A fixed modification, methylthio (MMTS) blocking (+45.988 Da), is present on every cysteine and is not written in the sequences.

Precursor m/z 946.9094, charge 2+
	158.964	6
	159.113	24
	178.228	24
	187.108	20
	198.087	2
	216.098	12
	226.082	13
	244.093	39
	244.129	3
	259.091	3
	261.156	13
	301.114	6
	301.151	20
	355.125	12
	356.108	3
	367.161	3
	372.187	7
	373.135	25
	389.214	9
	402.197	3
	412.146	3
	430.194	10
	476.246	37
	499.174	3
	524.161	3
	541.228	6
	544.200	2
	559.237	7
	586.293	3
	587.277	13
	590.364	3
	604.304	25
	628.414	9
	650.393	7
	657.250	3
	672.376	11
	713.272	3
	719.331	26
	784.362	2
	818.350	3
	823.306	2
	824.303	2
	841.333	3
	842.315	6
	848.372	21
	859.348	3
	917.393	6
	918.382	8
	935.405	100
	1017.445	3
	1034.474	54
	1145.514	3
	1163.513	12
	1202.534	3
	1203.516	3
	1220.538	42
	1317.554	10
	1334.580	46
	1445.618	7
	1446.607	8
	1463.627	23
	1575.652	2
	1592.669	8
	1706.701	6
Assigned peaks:
* 261.16 = y2 +NK
* 389.21 = y3 +Q
* 476.25 = y4 +S
* 604.30 = y5 +Q
* 719.33 = y6 +D
* 848.37 = y7 +E
* 935.41 = y8 +S
* 1034.47 = y9 +V
* 1163.51 = y10 +E
* 1220.54 = y11 +G
* 1334.58 = y12 +N
* 1463.63 = y13 +E
* 1592.67 = y14 +E
* 1706.70 = y15 +N
* 187.11 = b2 +SV
* 301.15 = b3 +N
* 430.19 = b4 +E
* 559.24 = b5 +E
* 859.35 = b8 +NGE
* 244.13 = y2-NH3
* 372.19 = y3-NH3
* 586.29 = y5-H2O
* 587.28 = y5-NH3
* 917.39 = y8-H2O
* 918.38 = y8-NH3
* 1017.45 = y9-NH3
* 1145.51 = y10-H2O
* 1202.53 = y11-H2O
* 1203.52 = y11-NH3
* 1317.55 = y12-NH3
* 1445.62 = y13-H2O
* 1446.61 = y13-NH3
* 1575.65 = y14-NH3
* 541.23 = b5-H2O
* 713.27 = b7-NH3
* 841.33 = b8-H2O
* 842.32 = b8-NH3
* 159.11 = a2
* 402.20 = a4
* 198.09 = internal QS-H2O
* 216.10 = internal QS
* 226.08 = internal NE-H2O
* 244.09 = internal NE
* 259.09 = internal EE
* 301.11 = internal ENG
* 355.13 = internal NEE-H2O
* 373.14 = internal NEE
Peptide call: SVNEENGEVSEDQSQNK (very strong)
PTMs: none
Chemical formula: C73H117N23O36
Bonds covered: 14 of 16

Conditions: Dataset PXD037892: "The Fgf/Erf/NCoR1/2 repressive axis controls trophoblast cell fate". Species of origin: Mus musculus. Sample conditions: strain: TSGFP trophoblast stem cell line; material: trophoblast stem cells; genotype: Tbl1x-3xFlag overexpression; treatment: PD0325901; dose: 3 µM; extract: anti-FLAG co-immunoprecipitation of nuclear extract, on-bead digest; method: Orbitrap Fusion Lumos. Proteolytic enzyme: trypsin. How were the ions fragmented? By HCD.